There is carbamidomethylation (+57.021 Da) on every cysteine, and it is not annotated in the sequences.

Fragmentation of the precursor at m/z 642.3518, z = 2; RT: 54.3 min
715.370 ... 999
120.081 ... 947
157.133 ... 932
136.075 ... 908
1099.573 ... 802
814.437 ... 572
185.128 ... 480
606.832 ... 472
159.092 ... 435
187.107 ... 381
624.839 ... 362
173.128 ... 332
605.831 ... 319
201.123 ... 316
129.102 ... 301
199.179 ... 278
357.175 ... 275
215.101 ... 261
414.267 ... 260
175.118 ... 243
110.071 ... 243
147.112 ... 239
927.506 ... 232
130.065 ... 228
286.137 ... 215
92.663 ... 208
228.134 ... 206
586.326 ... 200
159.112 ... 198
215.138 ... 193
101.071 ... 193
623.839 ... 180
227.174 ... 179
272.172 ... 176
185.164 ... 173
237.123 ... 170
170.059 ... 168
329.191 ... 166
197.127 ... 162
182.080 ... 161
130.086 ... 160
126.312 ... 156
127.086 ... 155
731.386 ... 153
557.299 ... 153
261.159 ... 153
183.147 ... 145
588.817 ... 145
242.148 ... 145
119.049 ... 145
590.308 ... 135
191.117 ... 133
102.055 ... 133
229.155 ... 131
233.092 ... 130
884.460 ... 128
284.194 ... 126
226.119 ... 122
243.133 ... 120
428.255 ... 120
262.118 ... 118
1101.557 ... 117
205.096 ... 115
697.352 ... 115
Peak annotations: 175.12 [y1 +R]; 272.17 [y2 +P]; 329.19 [y3 +G]; 428.26 [y4 +V]; 557.30 [y5 +E]; 715.37 [y7 +SA]; 814.44 [y8 +V]; 927.51 [y9 +L]; 1099.57 [y11 +GD]; 606.83 [y12(2+) +I]; 185.13 [b2 +AI]; 242.15 [b3 +G]; 357.18 [b4 +D]; 697.35 [y7-18]; 157.13 [a2]; 286.14 [internal IGD]; 102.06 [imm. E]
Best hit: AIGDLVSAEVGPR (confidence 0.99)
Mods: none
Chemical formula: C55H94N16O19
Calculated mass: 1282.6881 Da
Precursor error: +0.7 ppm
Intensity explained: 37%
Bond coverage: 11 of 12
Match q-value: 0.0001
Organism: Homo sapiens
Observed mass: 1282.689 Da
Cleavage: one end was not made by the enzyme

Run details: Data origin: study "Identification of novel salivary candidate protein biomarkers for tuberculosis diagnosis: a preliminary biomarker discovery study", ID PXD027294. Taxon: Homo sapiens. The sample: material: saliva. Proteolytic enzyme: trypsin. MS instrument: Q Exactive | fragmentation: HCD.